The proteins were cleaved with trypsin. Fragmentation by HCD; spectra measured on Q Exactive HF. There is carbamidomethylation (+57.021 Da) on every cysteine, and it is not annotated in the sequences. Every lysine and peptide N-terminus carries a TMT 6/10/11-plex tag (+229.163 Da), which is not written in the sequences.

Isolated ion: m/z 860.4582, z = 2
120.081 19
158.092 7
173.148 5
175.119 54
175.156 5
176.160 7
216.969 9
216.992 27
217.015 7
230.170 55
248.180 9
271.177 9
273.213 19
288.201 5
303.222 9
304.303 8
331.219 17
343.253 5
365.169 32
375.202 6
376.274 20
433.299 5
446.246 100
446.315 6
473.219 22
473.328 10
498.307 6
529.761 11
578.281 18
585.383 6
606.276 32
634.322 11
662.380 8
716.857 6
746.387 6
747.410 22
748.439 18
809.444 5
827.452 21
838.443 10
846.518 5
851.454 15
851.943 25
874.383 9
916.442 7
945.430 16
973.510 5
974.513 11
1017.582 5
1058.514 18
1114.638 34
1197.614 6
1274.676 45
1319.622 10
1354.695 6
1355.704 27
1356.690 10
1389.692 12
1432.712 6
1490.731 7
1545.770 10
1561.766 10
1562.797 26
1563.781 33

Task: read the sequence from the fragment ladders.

Precursor m/z = 860.4582, charge = 2+, neutral mass = 1718.902 Da.

y ions in order from the C-terminus, measured from water plus a proton (19.018):
y1 175.119: +156.101 = R
y2 288.201: +113.082 = L/I
y? 846.518: +558.317 = an unread stretch
y? 1017.582: +171.064 = perhaps G + N (order unknown)
y? 1114.638: +97.056 = P
y? 1274.676: +160.038 = C(+57.02)
y? 1389.692: +115.016 = D
Whole peptide (MH+) minus the last y ion: 330.22 = T with the terminal +229.16

Series: b; read from: N-terminus; start: a proton (1.007):
b1 331.219: +330.212 = T with the terminal +229.16
b2 446.246: +115.027 = D
b3 606.276: +160.030 = C(+57.02)
b? 874.383: +268.107 = perhaps H + M (order unknown)
b? 945.430: +71.047 = A
b? 1058.514: +113.084 = L/I
b? 1319.622: +261.108 = perhaps F + N (order unknown)
b? 1432.712: +113.090 = L/I
MH+ - H2O - last b ion: 269.19 = perhaps L/I + R (order unknown)

From these steps alone: TDCP<171.064>AL<261.108>LLR. L = Leu or Ile.

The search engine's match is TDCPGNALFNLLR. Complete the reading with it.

171.064 Da is GN, whose residues add up to 171.064.
261.108 Da is FN, whose residues add up to 261.111.
Whole peptide: calculated 1718.898 Da, measured 1718.902.

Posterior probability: 0.99
Explained peaks: 120.081 Imm-F, 158.092 y1-NH3, 175.119 y1, 230.170 whole tag, 271.177 y2-NH3, 288.201 y2, 303.222 a1, 331.219 b1, 375.202 internal-LFN, 446.246 b2, 498.307 y4-NH3, 578.281 a3, 606.276 b3, 846.518 y7, 851.454 prec-H2O(2+), 851.943 prec-NH3(2+), 874.383 b6, 945.430 b7, 1017.582 y9, 1058.514 b8, 1114.638 y10, 1274.676 y11, 1319.622 b10, 1389.692 y12, 1432.712 b11